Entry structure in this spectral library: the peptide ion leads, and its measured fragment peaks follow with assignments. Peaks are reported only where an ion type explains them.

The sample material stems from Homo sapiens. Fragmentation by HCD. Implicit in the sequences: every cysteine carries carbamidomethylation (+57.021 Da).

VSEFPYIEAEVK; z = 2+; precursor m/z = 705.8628
102.06 [0.241] [imm. E]
120.08 [0.501] [imm. F]
129.10 [0.161] [y1-H2O]
136.08 [0.151] [imm. Y]
147.11 [0.260] [y1]
159.11 [0.187] [a2]
169.10 [1.000] [b2-H2O]
187.11 [0.192] [b2]
199.07 [0.166] [int SE-H2O]
201.12 [0.533] [int EV-CO]
217.08 [0.133] [int SE]
229.12 [0.222] [int EV]
298.14 [0.589] [b3-H2O]
316.15 [0.257] [b3]
364.15 [0.120] [int SEF]
446.26 [0.120] [y4]
474.76 [0.305] [y8 2+]
575.30 [0.166] [y5]
688.39 [0.174] [y6]
703.33 [0.189] [int PYIEAE]
851.44 [0.153] [y7]
948.50 [0.987] [y8]
1095.57 [0.160] [y9]
1311.65 [0.118] [y11]
Probability: 99%

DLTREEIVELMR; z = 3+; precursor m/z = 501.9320
158.09 [0.040] [y1-NH3]
175.12 [0.212] [y1]
201.12 [0.583] [a2]
229.12 [0.153] [b2]
243.13 [0.029] [int EI]
289.13 [0.072] [y2-NH3]
306.16 [0.148] [y2]
324.18 [0.029] [y5 2+]
363.67 [0.047] [b6-H2O 2+]
372.68 [0.036] [b6 2+]
419.24 [0.422] [y3]
516.24 [0.118] [int TREE]
530.27 [0.120] [y4-H2O]
548.28 [1.000] [y4]
587.82 [0.058] [y9 2+]
615.31 [0.058] [b5]
629.33 [0.135] [y10-H2O 2+]
638.34 [0.757] [y10 2+]
647.35 [0.646] [y5]
716.35 [0.109] [a6]
726.34 [0.070] [b6-H2O]
744.35 [0.866] [b6]
760.44 [0.081] [y6]
829.44 [0.070] [a7]
839.42 [0.058] [b7-H2O]
857.43 [0.621] [b7]
956.50 [0.073] [b8]
1018.52 [0.028] [y8]
1085.55 [0.042] [b9]
Probability: 99%

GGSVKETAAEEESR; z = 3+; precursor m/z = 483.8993
155.08 [0.031] [int TA-H2O]
173.09 [0.129] [int TA]
175.12 [0.152] [y1]
201.09 [0.178] [int AE]
241.08 [0.139] [int EE-H2O]
259.09 [0.031] [int EE]
262.15 [0.530] [y2]
283.14 [0.039] [b4-H2O]
301.15 [0.057] [b4]
316.14 [0.032] [y5-H2O 2+]
373.18 [0.096] [y3-H2O]
391.19 [0.454] [y3]
429.25 [0.035] [b5]
430.23 [0.065] [int KETA]
502.22 [0.142] [y4-H2O]
520.24 [1.000] [y4]
540.28 [0.037] [b6-H2O]
558.29 [0.060] [b6]
575.28 [0.030] [y10 2+]
631.26 [0.275] [y5-H2O]
641.33 [0.181] [b7-H2O]
649.28 [0.768] [y5]
659.34 [0.252] [b7]
712.36 [0.213] [b8-H2O]
720.31 [0.467] [y6]
730.37 [0.520] [b8]
783.40 [0.068] [b9-H2O]
801.41 [0.256] [b9]
930.45 [0.058] [b10]
Probability: 99%

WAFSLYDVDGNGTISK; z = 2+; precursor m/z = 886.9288
147.11 [0.030] [y1]
159.09 [0.124] [imm. W]
230.13 [0.129] [a2]
234.15 [0.161] [y2]
258.12 [0.431] [b2]
347.23 [0.073] [y3]
405.19 [0.223] [b3]
474.21 [0.075] [b4-H2O]
492.23 [0.111] [b4]
505.30 [0.066] [y5]
577.31 [0.102] [a5]
587.30 [0.139] [b5-H2O]
605.31 [0.193] [b5]
676.36 [0.206] [y7]
758.37 [0.259] [y14 2+]
768.37 [0.100] [b6]
791.39 [0.327] [y8]
877.93 [0.130] [prec-H2O 2+]
878.42 [0.218] [prec-NH3 2+]
883.40 [0.063] [b7]
890.46 [0.197] [y9]
982.46 [0.055] [b8]
1005.49 [0.610] [y10]
1097.50 [0.058] [b9]
1168.55 [1.000] [y11]
1281.64 [0.246] [y12]
1368.67 [0.406] [y13]
1515.74 [0.233] [y14]
Probability: 98%